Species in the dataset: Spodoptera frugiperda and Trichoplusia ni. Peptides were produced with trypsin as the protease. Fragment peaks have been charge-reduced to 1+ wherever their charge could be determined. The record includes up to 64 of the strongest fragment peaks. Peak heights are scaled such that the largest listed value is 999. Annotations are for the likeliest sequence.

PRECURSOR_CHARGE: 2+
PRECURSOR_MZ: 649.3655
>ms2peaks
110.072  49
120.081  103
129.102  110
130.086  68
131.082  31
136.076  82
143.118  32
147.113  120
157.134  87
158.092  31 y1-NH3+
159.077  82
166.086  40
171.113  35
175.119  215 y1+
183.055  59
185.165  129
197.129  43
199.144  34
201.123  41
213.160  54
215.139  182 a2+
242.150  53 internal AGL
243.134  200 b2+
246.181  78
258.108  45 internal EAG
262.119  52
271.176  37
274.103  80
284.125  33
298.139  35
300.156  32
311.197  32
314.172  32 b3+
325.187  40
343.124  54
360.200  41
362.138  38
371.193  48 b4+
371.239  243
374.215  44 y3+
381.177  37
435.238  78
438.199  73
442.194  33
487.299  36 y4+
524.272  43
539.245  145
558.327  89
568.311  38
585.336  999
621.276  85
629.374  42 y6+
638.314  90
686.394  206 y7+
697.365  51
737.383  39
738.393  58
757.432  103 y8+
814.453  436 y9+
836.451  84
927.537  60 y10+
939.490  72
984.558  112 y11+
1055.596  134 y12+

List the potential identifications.
LEAGLGAGAALAQR, probability 99%

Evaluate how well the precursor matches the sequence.
Theory gives m/z 649.3648; the error is then +1.1 ppm.

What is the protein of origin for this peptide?
LOW QUALITY PROTEIN: exocyst complex component 1 (LOC126912935, A0A9R0ECI3, Spodoptera frugiperda), residues 88 to 101 (not unique: other genes encoding it, 1).

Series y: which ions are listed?
y1, y3, y4, y6, y7, y8, y9, y10, y11 and y12.